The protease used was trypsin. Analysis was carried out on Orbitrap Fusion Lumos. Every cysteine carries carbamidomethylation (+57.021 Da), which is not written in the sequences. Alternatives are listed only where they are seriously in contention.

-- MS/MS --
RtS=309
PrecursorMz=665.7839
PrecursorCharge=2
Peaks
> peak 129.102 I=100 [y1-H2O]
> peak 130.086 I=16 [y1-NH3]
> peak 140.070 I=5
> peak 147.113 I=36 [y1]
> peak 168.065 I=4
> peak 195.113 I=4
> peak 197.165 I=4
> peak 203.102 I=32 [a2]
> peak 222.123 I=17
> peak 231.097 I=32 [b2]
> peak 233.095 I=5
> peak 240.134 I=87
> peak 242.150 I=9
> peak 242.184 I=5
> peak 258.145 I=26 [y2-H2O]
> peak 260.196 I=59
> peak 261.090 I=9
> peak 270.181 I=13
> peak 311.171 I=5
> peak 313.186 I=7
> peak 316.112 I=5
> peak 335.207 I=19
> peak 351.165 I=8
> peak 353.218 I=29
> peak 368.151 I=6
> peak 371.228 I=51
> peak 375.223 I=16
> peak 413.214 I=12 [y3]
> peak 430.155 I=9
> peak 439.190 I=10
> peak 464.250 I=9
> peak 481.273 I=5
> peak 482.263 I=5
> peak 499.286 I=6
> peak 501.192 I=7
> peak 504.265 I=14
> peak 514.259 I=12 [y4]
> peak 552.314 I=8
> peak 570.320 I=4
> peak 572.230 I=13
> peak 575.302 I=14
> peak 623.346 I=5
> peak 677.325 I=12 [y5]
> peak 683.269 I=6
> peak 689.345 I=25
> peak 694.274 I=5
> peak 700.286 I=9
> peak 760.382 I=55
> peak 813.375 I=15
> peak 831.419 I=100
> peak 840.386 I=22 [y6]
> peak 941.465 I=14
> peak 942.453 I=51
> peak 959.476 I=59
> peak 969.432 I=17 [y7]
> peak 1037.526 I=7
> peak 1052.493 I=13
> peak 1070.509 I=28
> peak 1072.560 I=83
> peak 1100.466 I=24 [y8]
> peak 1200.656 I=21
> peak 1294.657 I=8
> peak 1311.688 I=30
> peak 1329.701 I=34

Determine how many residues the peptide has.
A total of 10 residues.

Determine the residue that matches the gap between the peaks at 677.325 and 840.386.
The distance between the peaks is 163.061, which fits the residue mass of tyrosine (Y), 163.063.

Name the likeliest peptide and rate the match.
1. TEMEYYTHEK, 99%

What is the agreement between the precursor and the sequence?
The mass error is -1.1 ppm, as the calculated m/z is 665.7846.

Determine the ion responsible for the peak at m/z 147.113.
The m/z 147.113 peak is y1, meaning the last residue (K), charge 1+.